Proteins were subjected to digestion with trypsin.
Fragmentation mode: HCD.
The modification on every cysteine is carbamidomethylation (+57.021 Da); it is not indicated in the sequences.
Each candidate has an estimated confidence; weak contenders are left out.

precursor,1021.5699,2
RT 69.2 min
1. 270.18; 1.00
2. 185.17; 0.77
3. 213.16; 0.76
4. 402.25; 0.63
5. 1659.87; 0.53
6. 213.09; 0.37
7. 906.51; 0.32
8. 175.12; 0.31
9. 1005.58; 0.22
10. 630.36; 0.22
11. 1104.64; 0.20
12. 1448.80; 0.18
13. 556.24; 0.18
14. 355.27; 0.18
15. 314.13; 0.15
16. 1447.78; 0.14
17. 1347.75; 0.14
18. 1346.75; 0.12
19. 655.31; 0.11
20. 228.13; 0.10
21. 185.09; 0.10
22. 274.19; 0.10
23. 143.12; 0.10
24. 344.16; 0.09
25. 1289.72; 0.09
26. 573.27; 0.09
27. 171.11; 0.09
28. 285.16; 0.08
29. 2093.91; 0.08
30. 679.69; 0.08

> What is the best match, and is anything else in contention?
VLGLPDTGGQVVYILDQVR
Confidence: confident, 99%
Close rivals: nothing close

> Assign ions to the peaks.
b3 at 270.18, a2 at 185.17, b2 at 213.16, y3 at 402.25, y15 at 1659.87, PD internal at 213.09, y7 at 906.51, y1 at 175.12, y8 at 1005.58, y5 at 630.36, y9 at 1104.64, PDT internal at 314.13, y13 at 1447.78, y12 M+1 at 1347.75, y12 at 1346.75, QV internal at 228.13, PD-28 internal at 185.09, y2 at 274.19, LG-28 internal at 143.12, TGGQ internal at 344.16, y11 at 1289.72, LG internal at 171.11

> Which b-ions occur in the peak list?
b2 and b3.